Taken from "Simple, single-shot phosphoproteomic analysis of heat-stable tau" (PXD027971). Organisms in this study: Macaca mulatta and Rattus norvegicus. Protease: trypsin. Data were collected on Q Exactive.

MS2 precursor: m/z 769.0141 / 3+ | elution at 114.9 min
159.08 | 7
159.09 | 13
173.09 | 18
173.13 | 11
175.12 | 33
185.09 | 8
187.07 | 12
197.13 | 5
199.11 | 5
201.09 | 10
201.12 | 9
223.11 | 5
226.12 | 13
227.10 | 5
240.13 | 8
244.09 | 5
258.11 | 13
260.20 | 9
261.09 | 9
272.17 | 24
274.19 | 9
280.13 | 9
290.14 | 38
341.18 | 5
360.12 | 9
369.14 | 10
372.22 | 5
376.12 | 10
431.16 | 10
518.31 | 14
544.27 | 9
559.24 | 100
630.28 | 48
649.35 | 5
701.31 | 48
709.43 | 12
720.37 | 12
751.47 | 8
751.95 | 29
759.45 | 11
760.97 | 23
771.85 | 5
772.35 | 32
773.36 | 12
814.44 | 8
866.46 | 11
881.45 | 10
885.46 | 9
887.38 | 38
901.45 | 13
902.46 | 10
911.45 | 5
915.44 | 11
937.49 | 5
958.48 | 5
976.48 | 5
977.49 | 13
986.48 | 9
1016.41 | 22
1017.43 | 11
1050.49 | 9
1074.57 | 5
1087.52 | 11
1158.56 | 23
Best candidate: TAASKLEAEGEAMEDAAAPGDDR (confidence 0.99)
Elemental formula: C92H149N27O40S | Calculated monoisotopic mass: 2304.0176 Da | Explained intensity: 57% | Bonds covered: 13 of 22 | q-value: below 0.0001 | Neutral mass: 2304.020 Da | Stretches of unproven order: T1-A2, A3-E9, P19-D21
Labelled peaks:
mz,ion
175.12,y1
290.14,y2
559.24,y5
280.13,y5++
630.28,y6
701.31,y7
772.35,y8
887.38,y9
1016.41,y10
173.09,b2
901.45,b9
958.48,b10
1087.52,b11
544.27,b11++
1158.56,b12
226.12,b3-H2O
159.08,internal AS
187.07,internal EG
201.09,internal EA
240.13,internal AAP
258.11,internal AEG
261.09,internal ME
376.12,internal MED